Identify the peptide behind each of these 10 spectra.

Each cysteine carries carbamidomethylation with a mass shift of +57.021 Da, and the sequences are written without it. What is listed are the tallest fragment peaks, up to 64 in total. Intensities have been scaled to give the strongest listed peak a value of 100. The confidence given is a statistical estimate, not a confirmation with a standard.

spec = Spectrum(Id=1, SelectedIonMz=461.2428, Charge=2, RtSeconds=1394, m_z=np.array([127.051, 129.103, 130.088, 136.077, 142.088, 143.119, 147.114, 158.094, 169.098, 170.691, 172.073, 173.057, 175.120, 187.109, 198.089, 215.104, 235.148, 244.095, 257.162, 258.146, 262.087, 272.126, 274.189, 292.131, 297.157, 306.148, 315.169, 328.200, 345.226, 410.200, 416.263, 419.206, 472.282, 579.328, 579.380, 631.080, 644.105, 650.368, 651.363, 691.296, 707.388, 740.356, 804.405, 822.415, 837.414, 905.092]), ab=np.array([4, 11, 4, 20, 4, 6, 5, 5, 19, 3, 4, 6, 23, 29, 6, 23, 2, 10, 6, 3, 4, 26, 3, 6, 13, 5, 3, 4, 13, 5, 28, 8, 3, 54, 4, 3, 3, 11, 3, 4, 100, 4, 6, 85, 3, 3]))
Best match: VDGAYAAVR
Probability correct: 0.99
Other candidates: n/a
Cleavages seen: 8 of 8
Stretches of unproven order: none
Identified fragments: [(707.388, "y7+"), (822.415, "y8+"), (579.328, "y5+"), (187.109, "a2+"), (416.263, "y4+"), (272.126, "b3+"), (175.120, "y1+"), (215.104, "b2+"), (136.077, "imm(Y)"), (345.226, "y3+"), (650.368, "y6+"), (244.095, "int DGA"), (173.057, "int DG"), (292.131, "int GAY"), (257.162, "y2-NH3+"), (804.405, "y8-H2O+"), (158.094, "y1-NH3+"), (306.148, "int AYA"), (328.200, "y3-NH3+"), (274.189, "y2+")]

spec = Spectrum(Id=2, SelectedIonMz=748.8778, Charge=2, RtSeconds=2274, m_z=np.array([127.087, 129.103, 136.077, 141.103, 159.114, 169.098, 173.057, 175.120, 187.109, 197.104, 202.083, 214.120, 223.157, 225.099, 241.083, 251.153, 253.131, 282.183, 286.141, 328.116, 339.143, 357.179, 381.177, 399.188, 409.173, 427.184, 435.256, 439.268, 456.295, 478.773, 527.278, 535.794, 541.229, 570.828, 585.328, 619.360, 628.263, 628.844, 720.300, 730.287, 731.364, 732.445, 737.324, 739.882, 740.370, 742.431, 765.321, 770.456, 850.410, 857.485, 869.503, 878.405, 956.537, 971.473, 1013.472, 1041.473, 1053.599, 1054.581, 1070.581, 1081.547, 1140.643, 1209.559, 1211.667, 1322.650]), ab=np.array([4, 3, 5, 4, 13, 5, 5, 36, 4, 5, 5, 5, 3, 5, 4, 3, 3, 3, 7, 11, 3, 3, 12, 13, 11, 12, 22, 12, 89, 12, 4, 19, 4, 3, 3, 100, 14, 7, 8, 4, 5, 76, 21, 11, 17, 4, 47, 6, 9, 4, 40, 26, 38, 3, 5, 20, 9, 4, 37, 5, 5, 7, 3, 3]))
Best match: (pyro)-QESVNSHIYPAIR
Probability correct: 0.99
Other candidates: n/a
Cleavages seen: 10 of 12
Stretches of unproven order: Q1-E2, P10-A11
Identified fragments: [(619.360, "y5+"), (456.295, "y4+"), (732.445, "y6+"), (765.321, "b7+"), (869.503, "y7+"), (956.537, "y8+"), (1070.581, "y9+"), (175.120, "y1+"), (878.405, "b8+"), (435.256, "y7++"), (737.324, "a7+"), (1041.473, "b9+"), (535.794, "y9++"), (740.370, "precursor-NH3++"), (628.263, "b6+"), (159.114, "int SV-CO"), (399.188, "a4+"), (427.184, "b4+"), (439.268, "y4-NH3+"), (478.773, "y8++"), (409.173, "b4-H2O+"), (328.116, "b3+"), (739.882, "precursor-H2O++"), (850.410, "a8+"), (1209.559, "b11+"), (628.844, "y11++"), (136.077, "imm(Y)"), (169.098, "int PA"), (202.083, "int NS"), (225.099, "int SH"), (214.120, "int VN"), (1013.472, "a9+"), (197.104, "int SH-CO"), (241.083, "b2+"), (187.109, "int SV"), (141.103, "int PA-CO"), (527.278, "y9-NH3++"), (541.229, "b5+"), (251.153, "int HI"), (282.183, "int PAI"), (223.157, "int HI-CO"), (339.143, "int NSH"), (1322.650, "b12+"), (585.328, "y10++")]

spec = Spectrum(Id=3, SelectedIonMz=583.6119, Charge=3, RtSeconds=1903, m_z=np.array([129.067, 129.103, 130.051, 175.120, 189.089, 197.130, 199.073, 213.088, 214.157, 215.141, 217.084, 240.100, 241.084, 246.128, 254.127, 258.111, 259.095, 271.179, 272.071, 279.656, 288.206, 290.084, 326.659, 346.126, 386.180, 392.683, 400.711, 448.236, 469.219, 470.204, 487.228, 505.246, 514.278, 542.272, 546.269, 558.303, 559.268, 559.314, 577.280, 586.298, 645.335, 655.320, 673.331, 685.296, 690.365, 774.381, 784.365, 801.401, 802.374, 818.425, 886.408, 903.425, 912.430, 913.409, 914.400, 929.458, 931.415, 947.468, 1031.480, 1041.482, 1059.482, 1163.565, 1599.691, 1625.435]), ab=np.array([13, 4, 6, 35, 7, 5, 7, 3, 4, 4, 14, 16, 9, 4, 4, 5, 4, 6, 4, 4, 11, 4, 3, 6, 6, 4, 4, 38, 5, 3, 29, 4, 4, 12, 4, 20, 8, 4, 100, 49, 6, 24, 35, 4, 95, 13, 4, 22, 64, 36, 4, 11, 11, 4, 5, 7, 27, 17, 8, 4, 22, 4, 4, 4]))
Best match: NRDTVSEEQLECIR
Probability correct: 0.99
Other candidates: n/a
Cleavages seen: 11 of 13
Stretches of unproven order: N1-D3
Identified fragments: [(577.280, "y4+"), (690.365, "y5+"), (802.374, "b7+"), (586.298, "b5+"), (448.236, "y3+"), (818.425, "y6+"), (175.120, "y1+"), (673.331, "b6+"), (487.228, "b4+"), (931.415, "b8+"), (655.320, "b6-H2O+"), (1059.482, "b9+"), (801.401, "y6-NH3+"), (558.303, "a5+"), (947.468, "y7+"), (240.100, "int EQ-H2O"), (217.084, "int DT"), (774.381, "a7+"), (903.425, "a8+"), (288.206, "y2+"), (241.084, "int EE-H2O"), (559.268, "y4-H2O+"), (1031.480, "a9+"), (189.089, "int DT-CO"), (929.458, "y7-H2O+"), (199.073, "int DT-H2O"), (271.179, "y2-NH3+"), (346.126, "int SEE"), (386.180, "b3+"), (645.335, "a6+"), (258.111, "int EQ"), (469.219, "b4-H2O+"), (784.365, "b7-H2O+"), (272.071, "int EC-H2O"), (400.711, "y6-H2O++"), (913.409, "b8-H2O+"), (259.095, "int EE"), (392.683, "b7-H2O++"), (254.127, "b2-NH3+"), (290.084, "int EC"), (470.204, "b4-NH3+")]

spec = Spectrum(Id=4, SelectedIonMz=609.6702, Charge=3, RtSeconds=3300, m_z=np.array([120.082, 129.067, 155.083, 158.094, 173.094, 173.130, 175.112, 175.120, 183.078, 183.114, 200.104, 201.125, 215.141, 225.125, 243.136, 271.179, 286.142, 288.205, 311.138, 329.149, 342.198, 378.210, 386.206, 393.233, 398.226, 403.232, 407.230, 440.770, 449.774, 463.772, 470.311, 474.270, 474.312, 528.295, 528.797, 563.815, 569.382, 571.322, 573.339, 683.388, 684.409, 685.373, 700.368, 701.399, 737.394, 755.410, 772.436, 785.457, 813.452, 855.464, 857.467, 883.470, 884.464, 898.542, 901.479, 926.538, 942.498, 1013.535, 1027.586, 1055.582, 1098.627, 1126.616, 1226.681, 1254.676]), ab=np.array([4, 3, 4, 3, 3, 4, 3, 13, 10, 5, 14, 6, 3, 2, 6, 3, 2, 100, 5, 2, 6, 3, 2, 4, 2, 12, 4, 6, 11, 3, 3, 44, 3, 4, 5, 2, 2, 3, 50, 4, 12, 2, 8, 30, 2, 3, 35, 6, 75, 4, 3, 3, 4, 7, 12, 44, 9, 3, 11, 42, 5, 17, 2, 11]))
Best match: LSLRVDELEAQVADLR
Probability correct: 0.99
Other candidates: n/a
Cleavages seen: 14 of 15
Stretches of unproven order: L3-R4
Identified fragments: [(288.205, "y2+"), (813.452, "b7+"), (573.339, "y5+"), (474.270, "y4+"), (926.538, "b8+"), (1055.582, "b9+"), (772.436, "y7+"), (701.399, "y6+"), (1126.616, "b10+"), (200.104, "int AQ"), (175.120, "y1+"), (684.409, "b6+"), (403.232, "y3+"), (901.479, "y8+"), (1027.586, "a9+"), (1254.676, "b11+"), (898.542, "a8+"), (785.457, "a7+"), (243.136, "int EL"), (342.198, "y6-H2O++"), (201.125, "b2+"), (183.114, "b2-H2O+"), (1098.627, "a10+"), (311.138, "int EAQ-H2O"), (528.797, "b9++ M+1"), (407.230, "b7++"), (528.295, "b9++"), (173.130, "a2+"), (683.388, "y6-H2O+"), (271.179, "y2-NH3+"), (463.772, "b8++"), (158.094, "y1-NH3+"), (215.141, "int EL-CO"), (857.467, "y15++"), (470.311, "b4+"), (755.410, "y7-NH3+"), (883.470, "y8-H2O+"), (378.210, "y7-NH3++"), (569.382, "b5+"), (563.815, "b10++"), (1226.681, "a11+"), (329.149, "int EAQ"), (386.206, "y3-NH3+"), (225.125, "int EL-H2O"), (398.226, "b7-H2O++"), (286.142, "int VAD")]

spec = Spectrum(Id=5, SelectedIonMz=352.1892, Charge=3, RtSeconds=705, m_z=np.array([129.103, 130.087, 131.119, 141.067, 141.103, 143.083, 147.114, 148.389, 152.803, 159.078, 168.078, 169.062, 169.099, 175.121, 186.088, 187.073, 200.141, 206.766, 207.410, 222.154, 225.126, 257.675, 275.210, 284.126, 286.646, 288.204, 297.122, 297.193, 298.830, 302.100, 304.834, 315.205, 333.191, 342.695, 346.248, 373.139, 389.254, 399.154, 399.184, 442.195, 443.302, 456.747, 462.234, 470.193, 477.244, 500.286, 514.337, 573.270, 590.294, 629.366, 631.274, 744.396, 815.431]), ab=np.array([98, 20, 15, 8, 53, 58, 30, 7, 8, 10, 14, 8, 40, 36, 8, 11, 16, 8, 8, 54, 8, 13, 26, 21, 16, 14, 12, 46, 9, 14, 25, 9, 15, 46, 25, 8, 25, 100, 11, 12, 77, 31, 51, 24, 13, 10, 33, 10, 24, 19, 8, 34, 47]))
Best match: AAPADDAPAKK
Probability correct: 0.99
Other candidates: n/a
Cleavages seen: 9 of 10
Stretches of unproven order: none
Identified fragments: [(399.154, "int PADD"), (129.103, "y1-H2O+"), (443.302, "y4+"), (143.083, "b2+"), (222.154, "y4++"), (815.431, "y8+"), (297.193, "int PAK"), (744.396, "y7+"), (514.337, "y5+"), (456.747, "y9++"), (147.114, "y1+"), (275.210, "y2+"), (346.248, "y3+"), (304.834, "y9+++"), (470.193, "int PADDA"), (284.126, "int PAD"), (130.087, "y1-NH3+"), (629.366, "y6+"), (302.100, "int ADD"), (257.675, "y5++"), (373.139, "int ADDA")]

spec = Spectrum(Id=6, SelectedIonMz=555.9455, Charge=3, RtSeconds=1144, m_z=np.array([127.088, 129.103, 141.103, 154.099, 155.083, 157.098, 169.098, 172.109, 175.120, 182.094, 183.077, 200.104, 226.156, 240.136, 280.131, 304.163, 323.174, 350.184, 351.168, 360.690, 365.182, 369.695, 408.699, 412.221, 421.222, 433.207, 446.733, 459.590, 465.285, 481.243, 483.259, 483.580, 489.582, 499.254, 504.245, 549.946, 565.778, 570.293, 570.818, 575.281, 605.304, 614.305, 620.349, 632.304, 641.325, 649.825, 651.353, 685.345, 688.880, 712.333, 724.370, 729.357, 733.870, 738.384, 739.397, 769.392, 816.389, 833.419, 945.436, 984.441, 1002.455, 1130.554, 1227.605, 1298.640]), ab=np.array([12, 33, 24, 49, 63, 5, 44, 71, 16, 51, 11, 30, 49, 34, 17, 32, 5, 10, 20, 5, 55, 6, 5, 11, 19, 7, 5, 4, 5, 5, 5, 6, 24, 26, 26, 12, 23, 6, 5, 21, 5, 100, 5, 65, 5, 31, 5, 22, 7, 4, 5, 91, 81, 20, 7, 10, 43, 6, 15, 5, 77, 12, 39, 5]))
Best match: QAPAAPKGESPGAAEER
Probability correct: 0.99
Other candidates: n/a
Cleavages seen: 16 of 16
Stretches of unproven order: none
Identified fragments: [(614.305, "y12++"), (729.357, "y7+"), (733.870, "y15++"), (1002.455, "y10+"), (172.109, "a2+"), (632.304, "y6+"), (155.083, "int PG"), (365.182, "y7++"), (182.094, "b2-H2O+"), (226.156, "int PK"), (169.098, "int AP"), (816.389, "y8+"), (1227.605, "y12+"), (240.136, "int APA"), (304.163, "y2+"), (649.825, "y13++"), (200.104, "b2+"), (499.254, "int PKGES"), (504.245, "y4+"), (141.103, "int AP-CO"), (489.582, "y15+++"), (565.778, "y11++"), (685.345, "y14++"), (575.281, "y5+"), (351.168, "b4-NH3+"), (421.222, "b5-H2O+"), (280.131, "b3-NH3+"), (175.120, "y1+"), (945.436, "y9+"), (549.946, "precursor-H2O+++"), (1130.554, "y11+"), (127.088, "int PG-CO"), (183.077, "b2-NH3+"), (412.221, "int PKGE"), (350.184, "b4-H2O+"), (769.392, "y16++"), (433.207, "y3+"), (833.419, "b9-NH3+"), (1298.640, "y13+"), (465.285, "int PAAPK"), (605.304, "y12-H2O++"), (408.699, "y8++"), (984.441, "y10-H2O+"), (712.333, "y7-NH3+")]

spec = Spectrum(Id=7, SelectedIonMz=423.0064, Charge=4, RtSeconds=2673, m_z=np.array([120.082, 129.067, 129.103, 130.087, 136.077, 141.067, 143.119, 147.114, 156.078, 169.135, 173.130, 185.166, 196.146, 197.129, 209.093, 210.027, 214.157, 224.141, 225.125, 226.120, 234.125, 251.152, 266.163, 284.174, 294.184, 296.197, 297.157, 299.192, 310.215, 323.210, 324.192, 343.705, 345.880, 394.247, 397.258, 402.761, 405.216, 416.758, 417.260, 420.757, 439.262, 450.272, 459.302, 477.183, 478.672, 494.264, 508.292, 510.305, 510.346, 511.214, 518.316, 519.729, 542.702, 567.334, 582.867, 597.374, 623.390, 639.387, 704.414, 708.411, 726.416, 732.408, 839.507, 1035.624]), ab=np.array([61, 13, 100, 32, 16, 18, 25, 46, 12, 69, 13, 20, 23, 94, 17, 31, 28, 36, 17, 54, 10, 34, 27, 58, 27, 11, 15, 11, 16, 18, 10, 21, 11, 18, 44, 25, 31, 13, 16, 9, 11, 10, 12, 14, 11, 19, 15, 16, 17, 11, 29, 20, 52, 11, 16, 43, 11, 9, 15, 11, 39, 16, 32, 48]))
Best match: QLVANKPVLESLLHK
Probability correct: 0.99
Other candidates: n/a
Cleavages seen: 10 of 14
Stretches of unproven order: Q1-V3, N5-K6, P7-V8
Identified fragments: [(129.103, "y1-H2O+"), (284.174, "y2+"), (1035.624, "y9+"), (147.114, "y1+"), (397.258, "y3+"), (597.374, "y5+"), (726.416, "y6+"), (224.141, "b2-H2O+"), (839.507, "y7+"), (130.087, "y1-NH3+"), (518.316, "y9++"), (214.157, "a2+"), (266.163, "y2-H2O+"), (394.247, "b4-H2O+"), (323.210, "b3-H2O+"), (225.125, "b2-NH3+"), (510.346, "y4+"), (310.215, "int PVL"), (508.292, "b5-H2O+"), (416.758, "b8-H2O++"), (345.880, "y9+++"), (299.192, "y5++"), (708.411, "y6-H2O+"), (324.192, "b3-NH3+"), (450.272, "y12+++"), (639.387, "y11++")]

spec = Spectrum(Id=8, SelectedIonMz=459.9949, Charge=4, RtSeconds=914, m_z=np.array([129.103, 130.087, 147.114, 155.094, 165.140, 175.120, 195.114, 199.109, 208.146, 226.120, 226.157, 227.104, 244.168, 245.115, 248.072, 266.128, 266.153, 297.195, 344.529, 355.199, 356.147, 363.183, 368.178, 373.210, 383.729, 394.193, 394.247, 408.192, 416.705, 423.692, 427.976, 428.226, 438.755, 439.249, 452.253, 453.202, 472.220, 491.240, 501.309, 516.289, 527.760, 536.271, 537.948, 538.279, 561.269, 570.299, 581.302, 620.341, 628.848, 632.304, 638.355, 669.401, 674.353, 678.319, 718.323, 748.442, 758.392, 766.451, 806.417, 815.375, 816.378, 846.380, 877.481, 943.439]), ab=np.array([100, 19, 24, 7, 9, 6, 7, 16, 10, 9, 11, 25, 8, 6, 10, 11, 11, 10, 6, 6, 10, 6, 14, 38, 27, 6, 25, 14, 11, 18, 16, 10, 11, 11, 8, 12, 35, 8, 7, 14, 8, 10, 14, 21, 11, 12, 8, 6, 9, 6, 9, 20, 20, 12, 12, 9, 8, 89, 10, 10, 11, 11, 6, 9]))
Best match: KPPEEPQHQPPAKPEK
Probability correct: 0.99
Other candidates: n/a
Cleavages seen: 10 of 15
Stretches of unproven order: P3-E4, P6-Q7, H8-Q9, P11-A12, P14-E15
Identified fragments: [(129.103, "y1-H2O+"), (766.451, "y7+"), (373.210, "y3+"), (383.729, "y7++"), (394.247, "int PPAK"), (227.104, "int PE"), (147.114, "y1+"), (538.279, "y14+++ M+1"), (669.401, "y6+"), (130.087, "y1-NH3+"), (199.109, "int PE-CO"), (427.976, "y15++++"), (516.289, "y9++"), (537.948, "y14+++"), (678.319, "int PPEEPQ"), (570.299, "y15+++"), (718.323, "int PEEPQH"), (453.202, "int PPEE"), (266.128, "int QH"), (226.157, "b2+"), (439.249, "y8-NH3++"), (438.755, "y8-H2O++"), (266.153, "int PPA"), (297.195, "int PAK"), (806.417, "b7+"), (428.226, "y15++++ M+1"), (208.146, "b2-H2O+"), (356.147, "int PEE"), (536.271, "b9++"), (628.848, "y11++"), (748.442, "y7-H2O+"), (226.120, "int PQ"), (452.253, "b4+"), (581.302, "b5+"), (491.240, "int PQHQ"), (527.760, "b9-NH3++"), (195.114, "int PP"), (501.309, "y4+"), (620.341, "y11-NH3++"), (363.183, "int PQH"), (344.529, "y9+++"), (355.199, "y3-H2O+"), (877.481, "y8-NH3+")]

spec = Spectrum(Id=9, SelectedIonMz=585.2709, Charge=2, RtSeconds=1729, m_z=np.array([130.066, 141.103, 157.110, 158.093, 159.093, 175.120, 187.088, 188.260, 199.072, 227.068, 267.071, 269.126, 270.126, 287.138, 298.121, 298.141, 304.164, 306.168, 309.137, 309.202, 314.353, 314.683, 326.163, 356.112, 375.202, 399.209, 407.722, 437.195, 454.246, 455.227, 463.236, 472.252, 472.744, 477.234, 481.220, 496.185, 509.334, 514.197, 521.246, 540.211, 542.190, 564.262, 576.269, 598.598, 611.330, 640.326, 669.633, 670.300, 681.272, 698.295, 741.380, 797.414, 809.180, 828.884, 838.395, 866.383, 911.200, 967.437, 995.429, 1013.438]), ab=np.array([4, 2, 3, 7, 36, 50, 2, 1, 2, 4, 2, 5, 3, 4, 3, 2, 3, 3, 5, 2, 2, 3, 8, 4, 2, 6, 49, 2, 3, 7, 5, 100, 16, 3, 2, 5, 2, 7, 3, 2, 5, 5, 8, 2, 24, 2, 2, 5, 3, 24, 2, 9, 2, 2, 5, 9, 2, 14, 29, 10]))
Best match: (pyro)-QDEWRPAER
Probability correct: 0.99
Other candidates: n/a
Cleavages seen: 7 of 8
Stretches of unproven order: Q1-D2
Identified fragments: [(472.252, "y4+"), (175.120, "y1+"), (407.722, "y6++"), (159.093, "imm(W)"), (995.429, "b8+"), (611.330, "y5-NH3+"), (698.295, "b5+"), (967.437, "a8+"), (866.383, "b7+"), (797.414, "y6-NH3+"), (576.269, "precursor-H2O++"), (158.093, "y1-NH3+"), (514.197, "a4+"), (455.227, "y4-NH3+"), (399.209, "y6-NH3++"), (838.395, "a7+"), (670.300, "a5+"), (542.190, "b4+"), (463.236, "y7-H2O++"), (356.112, "b3+"), (227.068, "b2+"), (287.138, "y2-NH3+"), (306.168, "y5-NH3++"), (314.683, "y5++"), (304.164, "y2+"), (521.246, "y8-NH3++"), (454.246, "y4-H2O+"), (157.110, "y1-H2O+"), (681.272, "b5-NH3+"), (298.141, "int PAE"), (375.202, "y3+"), (199.072, "a2+")]

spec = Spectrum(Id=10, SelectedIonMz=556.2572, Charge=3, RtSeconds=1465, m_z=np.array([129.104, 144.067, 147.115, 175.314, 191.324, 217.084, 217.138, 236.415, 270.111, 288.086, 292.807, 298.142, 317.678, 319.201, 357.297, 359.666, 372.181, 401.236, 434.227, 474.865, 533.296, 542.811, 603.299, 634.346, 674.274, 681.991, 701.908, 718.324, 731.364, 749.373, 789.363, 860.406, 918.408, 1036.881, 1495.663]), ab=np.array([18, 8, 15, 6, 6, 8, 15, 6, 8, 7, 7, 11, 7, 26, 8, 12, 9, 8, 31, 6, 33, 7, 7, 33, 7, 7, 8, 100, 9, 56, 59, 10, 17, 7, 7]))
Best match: MLRSDDAEDTVDTAK
Probability correct: 0.99
Other candidates: n/a
Cleavages seen: 10 of 14
Stretches of unproven order: M1-R3, S4-D5, T13-A14
Identified fragments: [(718.324, "b6+"), (789.363, "b7+"), (749.373, "y7+"), (533.296, "y5+"), (634.346, "y6+"), (434.227, "y4+"), (319.201, "y3+"), (129.104, "y1-H2O+"), (918.408, "b8+"), (147.115, "y1+"), (217.138, "a2+"), (359.666, "b6++"), (860.406, "y8-H2O+"), (731.364, "y7-H2O+"), (401.236, "b3+"), (217.084, "int DT"), (317.678, "y6++"), (603.299, "b5+")]

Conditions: The sample material stems from Trichoplusia ni. Protein cleavage by trypsin. Instrument: Orbitrap Exploris 480; fragmentation: HCD.